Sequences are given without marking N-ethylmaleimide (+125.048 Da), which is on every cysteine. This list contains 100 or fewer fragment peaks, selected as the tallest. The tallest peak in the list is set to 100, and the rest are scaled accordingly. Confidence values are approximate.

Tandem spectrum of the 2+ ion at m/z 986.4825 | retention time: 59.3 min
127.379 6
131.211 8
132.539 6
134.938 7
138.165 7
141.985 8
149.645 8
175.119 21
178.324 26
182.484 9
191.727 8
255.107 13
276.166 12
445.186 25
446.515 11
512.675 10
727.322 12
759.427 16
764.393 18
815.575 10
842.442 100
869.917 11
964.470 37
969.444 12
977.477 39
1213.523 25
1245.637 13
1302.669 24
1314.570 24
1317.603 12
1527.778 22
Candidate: (ac)-MDRPGAGPPYETPLVSSR (prob. 90%)
PTMs: acetylation on the N-terminus
Theoretical neutral mass: 1970.9520 Da
Mass error: -0.8 ppm
Explained intensity: 61%
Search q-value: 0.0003
Precursor neutral mass: 1970.950 Da
Peak identities:
  175.119 y1+ +R
  759.427 y7+
  1245.637 y11+
  1302.669 y12+ +G
  1527.778 y15+ +PGA
  764.393 y15++
  842.442 y16++ +R
  445.186 b3+ +(ac)-MDR
  727.322 b7+
  1213.523 b11+
  1314.570 b12+ +T
  977.477 precursor-H2O++

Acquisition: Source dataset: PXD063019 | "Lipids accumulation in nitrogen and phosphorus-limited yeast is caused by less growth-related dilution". Organisms in this study: Yarrowia lipolytica and Rhodotorula toruloides. Sample conditions: strain: IFO0880; material: cells; method: label-free data-dependent acquisition, Orbitrap Fusion Lumos. Protein cleavage by trypsin. Which fragmentation method? HCD.